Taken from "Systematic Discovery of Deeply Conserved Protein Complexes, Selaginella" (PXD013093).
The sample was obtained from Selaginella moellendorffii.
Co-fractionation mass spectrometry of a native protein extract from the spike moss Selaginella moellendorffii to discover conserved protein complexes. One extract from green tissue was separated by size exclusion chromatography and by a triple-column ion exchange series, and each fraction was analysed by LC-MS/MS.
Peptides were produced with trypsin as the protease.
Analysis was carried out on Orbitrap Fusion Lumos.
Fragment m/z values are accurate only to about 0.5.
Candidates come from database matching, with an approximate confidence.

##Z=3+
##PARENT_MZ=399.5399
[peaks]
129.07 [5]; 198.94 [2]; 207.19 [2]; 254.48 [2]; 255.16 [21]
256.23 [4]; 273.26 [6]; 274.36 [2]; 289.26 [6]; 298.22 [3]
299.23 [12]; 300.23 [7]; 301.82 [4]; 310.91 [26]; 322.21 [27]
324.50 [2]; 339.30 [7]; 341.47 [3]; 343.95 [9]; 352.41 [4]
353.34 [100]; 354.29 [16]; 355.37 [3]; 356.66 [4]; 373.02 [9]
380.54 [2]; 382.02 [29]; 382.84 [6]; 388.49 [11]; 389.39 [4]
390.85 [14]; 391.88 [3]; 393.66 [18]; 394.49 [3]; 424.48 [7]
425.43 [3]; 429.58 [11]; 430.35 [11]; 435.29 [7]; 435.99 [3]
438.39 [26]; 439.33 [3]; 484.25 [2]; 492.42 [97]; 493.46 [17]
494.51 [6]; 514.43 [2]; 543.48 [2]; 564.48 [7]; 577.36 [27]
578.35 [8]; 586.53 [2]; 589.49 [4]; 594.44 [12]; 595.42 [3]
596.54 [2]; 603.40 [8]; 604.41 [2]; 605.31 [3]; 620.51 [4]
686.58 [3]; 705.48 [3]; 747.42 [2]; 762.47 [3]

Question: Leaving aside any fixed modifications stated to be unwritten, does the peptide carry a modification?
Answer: No, none to report.

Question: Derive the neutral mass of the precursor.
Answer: 1195.598 Da, i.e. (m/z − 1.00728) × 3.

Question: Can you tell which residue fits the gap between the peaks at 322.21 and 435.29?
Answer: The spacing comes out at 113.08. That corresponds to leucine or isoleucine (L/I), residue mass 113.08.

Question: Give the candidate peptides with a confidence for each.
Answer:
  KDEGFQGLFR [99%]

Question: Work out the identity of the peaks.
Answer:
m/z 289.26: b5++
m/z 310.91: y5++
m/z 322.21: y2
m/z 353.34: b6++
m/z 373.02: b3 or b7-H2O++
m/z 382.02: b7++
m/z 393.66: precursor-H2O+++
m/z 435.29: y3
m/z 438.39: b8++
m/z 492.42: y4
m/z 493.46: y4 isotope
m/z 577.36: b5
m/z 578.35: b5 isotope
m/z 603.40: y5-NH3
m/z 604.41: y5-NH3 isotope
m/z 620.51: y5
m/z 705.48: b6
m/z 762.47: b7

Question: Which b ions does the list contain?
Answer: b5, b6, b7 and b8.

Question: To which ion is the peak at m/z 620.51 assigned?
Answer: At m/z 620.51 the ion is y5, which denotes the last 5 residues (QGLFR), charge 1+.

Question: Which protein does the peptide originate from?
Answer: EF-hand domain-containing protein (SELMODRAFT_271550, D8SG62), residues 305 to 314 (shared; other genes: 1).

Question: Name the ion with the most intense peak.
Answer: At m/z 353.34: b6++, corresponding to the first 6 residues (KDEGFQ), charge 2+.